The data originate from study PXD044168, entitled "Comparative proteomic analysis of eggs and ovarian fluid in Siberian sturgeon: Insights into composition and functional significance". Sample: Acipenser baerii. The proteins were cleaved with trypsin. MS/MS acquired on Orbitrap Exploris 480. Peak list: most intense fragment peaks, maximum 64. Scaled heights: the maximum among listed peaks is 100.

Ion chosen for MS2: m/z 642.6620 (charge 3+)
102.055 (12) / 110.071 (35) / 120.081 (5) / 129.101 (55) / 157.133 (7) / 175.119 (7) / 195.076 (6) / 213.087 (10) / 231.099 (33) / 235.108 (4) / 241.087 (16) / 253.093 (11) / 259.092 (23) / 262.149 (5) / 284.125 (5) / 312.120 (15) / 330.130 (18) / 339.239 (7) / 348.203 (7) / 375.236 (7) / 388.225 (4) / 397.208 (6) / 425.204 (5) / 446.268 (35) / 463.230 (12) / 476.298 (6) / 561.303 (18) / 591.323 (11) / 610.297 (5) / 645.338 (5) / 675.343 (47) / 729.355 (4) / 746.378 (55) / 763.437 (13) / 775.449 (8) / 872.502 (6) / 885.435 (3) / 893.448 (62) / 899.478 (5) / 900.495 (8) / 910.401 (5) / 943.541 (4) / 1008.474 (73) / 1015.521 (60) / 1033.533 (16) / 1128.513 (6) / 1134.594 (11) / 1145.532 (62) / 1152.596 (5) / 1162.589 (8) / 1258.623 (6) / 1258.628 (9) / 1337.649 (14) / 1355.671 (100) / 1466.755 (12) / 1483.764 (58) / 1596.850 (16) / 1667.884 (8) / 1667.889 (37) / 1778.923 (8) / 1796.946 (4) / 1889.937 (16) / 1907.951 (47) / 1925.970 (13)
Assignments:
m/z 102.055: a1
m/z 110.071: immonium H
m/z 120.081: immonium F
m/z 175.119: y1
m/z 231.099: a2
m/z 253.093: internal-HD
m/z 259.092: b2
m/z 262.149: y2
m/z 312.120: b3-H2O
m/z 330.130: b3
m/z 339.239: internal-LKP
m/z 348.203: internal-PLH
m/z 375.236: y3
m/z 425.204: b4-H2O
m/z 446.268: y4
m/z 463.230: internal-PLHD
m/z 476.298: internal-KPLH
m/z 561.303: y5
m/z 610.297: internal-PLHDF
m/z 675.343: y6
m/z 729.355: y7-NH3
m/z 746.378: y7
m/z 763.437: b7-H2O
m/z 893.448: y8
m/z 900.495: b8-H2O
m/z 1008.474: y9
m/z 1015.521: b9-H2O
m/z 1033.533: b9
m/z 1128.513: y10-NH3
m/z 1145.532: y10
m/z 1162.589: b10-H2O
m/z 1258.623: y11
m/z 1337.649: y12-H2O
m/z 1355.671: y12
m/z 1483.764: y13
m/z 1596.850: y14
m/z 1667.884: y15
m/z 1778.923: y16-H2O
m/z 1925.970: prec
Candidate sequences: {"EEALKPLHDFANDAISR": "secure, 99%"}
Modifications: none; Molecular formula: C84H132N24O28; Theoretical neutral mass: 1924.9643 Da; Precursor error: -0.1 ppm; Matched intensity: 75%; Cleavages seen: 15 of 16; Stretches of unproven order: none